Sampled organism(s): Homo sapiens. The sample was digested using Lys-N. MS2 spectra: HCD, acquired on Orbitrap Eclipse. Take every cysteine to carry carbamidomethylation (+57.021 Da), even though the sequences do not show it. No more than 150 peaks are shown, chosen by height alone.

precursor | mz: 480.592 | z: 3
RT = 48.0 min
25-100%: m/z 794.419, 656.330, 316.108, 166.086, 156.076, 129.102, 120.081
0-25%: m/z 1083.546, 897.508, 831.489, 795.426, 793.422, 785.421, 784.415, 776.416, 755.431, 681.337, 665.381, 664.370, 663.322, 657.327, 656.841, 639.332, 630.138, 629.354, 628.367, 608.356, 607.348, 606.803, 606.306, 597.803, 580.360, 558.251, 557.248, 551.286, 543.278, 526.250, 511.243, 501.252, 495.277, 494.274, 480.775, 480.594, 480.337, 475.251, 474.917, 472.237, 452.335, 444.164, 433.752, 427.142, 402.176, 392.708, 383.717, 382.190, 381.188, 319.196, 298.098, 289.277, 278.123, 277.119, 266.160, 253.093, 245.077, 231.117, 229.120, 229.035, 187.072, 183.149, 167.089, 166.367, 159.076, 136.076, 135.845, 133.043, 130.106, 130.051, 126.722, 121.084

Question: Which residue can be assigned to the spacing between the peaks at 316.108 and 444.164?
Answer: The two peaks differ by 128.056; this matches glutamine (Q), residue mass 128.059.

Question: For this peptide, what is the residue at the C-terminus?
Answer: Histidine, written H.

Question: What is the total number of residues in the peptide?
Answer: Peptide length = 12 residues.

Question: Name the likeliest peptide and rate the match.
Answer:
1. KVEDAIKVLQCH [99%]

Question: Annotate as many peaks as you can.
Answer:
C(cam) immonium	133.043
y1+	156.076
y2-H2O+	298.098
y2+	316.108
y6++	392.708
internal-LQC	402.176
y3-NH3+	427.142
b8-NH3++	433.752
y3+	444.164
b4+	472.237
parent-NH3+++	474.917
parent-NH3+++ 13C	475.251
parent+++	480.594
b5-NH3+	526.250
b5+	543.278
y4+	557.248
y4+ 13C	558.251
y10-H2O++	597.803
y10++	606.803
b6-NH3+	639.332
y5+	656.330
y5+ 13C	657.327
y6+	784.415
y6+ 13C	785.421
y7+	897.508
y9+	1083.546